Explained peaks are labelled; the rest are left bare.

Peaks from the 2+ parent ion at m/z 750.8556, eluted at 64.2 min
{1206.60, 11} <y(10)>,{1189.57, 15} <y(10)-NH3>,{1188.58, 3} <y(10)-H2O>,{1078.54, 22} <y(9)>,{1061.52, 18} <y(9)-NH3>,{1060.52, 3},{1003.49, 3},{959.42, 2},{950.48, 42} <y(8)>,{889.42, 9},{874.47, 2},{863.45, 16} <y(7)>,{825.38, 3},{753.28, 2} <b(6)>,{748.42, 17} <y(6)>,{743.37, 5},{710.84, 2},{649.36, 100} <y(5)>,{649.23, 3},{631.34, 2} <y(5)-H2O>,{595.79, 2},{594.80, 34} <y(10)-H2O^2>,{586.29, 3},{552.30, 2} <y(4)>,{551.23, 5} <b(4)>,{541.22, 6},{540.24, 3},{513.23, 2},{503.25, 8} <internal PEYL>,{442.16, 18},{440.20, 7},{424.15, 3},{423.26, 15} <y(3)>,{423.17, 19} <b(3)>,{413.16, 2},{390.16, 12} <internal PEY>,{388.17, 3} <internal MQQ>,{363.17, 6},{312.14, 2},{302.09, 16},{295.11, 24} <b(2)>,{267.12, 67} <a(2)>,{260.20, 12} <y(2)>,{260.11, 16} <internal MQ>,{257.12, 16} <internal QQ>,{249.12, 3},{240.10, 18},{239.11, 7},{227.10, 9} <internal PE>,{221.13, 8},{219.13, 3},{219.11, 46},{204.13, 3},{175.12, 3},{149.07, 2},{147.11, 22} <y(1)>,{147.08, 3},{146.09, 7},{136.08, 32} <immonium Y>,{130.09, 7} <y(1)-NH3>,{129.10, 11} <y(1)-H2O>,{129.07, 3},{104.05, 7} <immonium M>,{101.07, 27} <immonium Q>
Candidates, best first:
- YMQQSDVPEYLK	0.99
Modifications: none
Intensity explained: 74%
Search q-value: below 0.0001
Precursor neutral mass: 1499.697 Da
Order not fixed by the main ion series: Y1-M2

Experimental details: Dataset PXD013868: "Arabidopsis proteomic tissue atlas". Material from Arabidopsis thaliana was analysed. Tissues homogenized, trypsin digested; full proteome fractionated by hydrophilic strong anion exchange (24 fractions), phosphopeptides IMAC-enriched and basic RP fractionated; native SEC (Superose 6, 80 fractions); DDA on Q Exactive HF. Sample conditions: strain: Columbia-0; genotype: wild type. The peptides result from digestion with trypsin. Fragmentation was carried out by HCD, with Q Exactive HF as the instrument.